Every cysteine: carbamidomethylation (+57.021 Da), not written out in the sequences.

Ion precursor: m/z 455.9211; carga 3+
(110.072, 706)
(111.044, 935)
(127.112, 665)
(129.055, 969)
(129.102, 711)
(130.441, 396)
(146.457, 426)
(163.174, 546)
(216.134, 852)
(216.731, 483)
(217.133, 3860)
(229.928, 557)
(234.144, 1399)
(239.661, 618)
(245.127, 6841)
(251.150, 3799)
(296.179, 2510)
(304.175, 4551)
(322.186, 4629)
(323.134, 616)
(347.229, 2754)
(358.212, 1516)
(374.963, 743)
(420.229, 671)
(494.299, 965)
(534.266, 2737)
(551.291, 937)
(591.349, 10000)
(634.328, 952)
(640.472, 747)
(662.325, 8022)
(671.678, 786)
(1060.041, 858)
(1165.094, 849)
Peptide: HLAPDQIPFISK - secure
Modified residues: none
Chemical formula: C64H100N16O17
Theoretical neutral mass: 1364.7452 Da
Error: -2.8 ppm
Bonds covered: 8 of 11
Species: Homo sapiens
Residues the ladder does not order: H1-L2, P4-D5, S11-K12
Annotation:
- immonium H, 110.072
- y1-H2O, 129.102
- y2-H2O, 216.134
- internal PF-CO, 217.133
- y2, 234.144
- internal PF, 245.127
- b2, 251.150
- y5^2+, 296.179
- b3-H2O, 304.175
- b3, 322.186
- y3, 347.229
- internal IPF, 358.212
- y4, 494.299
- b5, 534.266
- y5, 591.349
- a6, 634.328
- b6, 662.325

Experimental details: The sample was prepared from Homo sapiens. The proteins had been digested by trypsin. Fragmentation method: HCD.